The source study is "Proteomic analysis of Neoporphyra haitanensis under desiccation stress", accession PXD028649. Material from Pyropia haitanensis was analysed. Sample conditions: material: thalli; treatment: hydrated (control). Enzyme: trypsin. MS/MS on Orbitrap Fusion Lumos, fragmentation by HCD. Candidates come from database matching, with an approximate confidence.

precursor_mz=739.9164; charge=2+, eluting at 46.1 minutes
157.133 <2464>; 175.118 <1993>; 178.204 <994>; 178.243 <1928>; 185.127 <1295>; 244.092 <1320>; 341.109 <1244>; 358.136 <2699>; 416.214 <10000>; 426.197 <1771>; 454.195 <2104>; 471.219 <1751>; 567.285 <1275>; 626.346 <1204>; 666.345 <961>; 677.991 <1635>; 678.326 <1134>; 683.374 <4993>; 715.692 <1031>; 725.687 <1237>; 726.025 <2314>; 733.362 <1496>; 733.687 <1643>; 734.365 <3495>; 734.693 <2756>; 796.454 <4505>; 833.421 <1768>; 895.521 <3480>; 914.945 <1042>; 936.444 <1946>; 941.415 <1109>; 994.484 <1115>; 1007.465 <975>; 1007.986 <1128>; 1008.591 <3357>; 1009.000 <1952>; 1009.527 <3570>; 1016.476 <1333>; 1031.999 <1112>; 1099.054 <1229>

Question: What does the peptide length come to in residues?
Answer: The peptide is 14 residues long.

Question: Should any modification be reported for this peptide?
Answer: The answer is no.

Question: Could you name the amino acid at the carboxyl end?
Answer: Residue: lysine (K).

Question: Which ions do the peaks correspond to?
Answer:
y4 416.214
y6 +PI 626.346
y9 +VIG 895.521
b2 +QD 244.092
b3 +N 358.136
b4 +I 471.219
b6 +LV 683.374
b7 +I 796.454
b3-17 341.109
b4-17 454.195
b6-17 666.345

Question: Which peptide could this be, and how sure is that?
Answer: QDNILVIGPIPGDK - very strong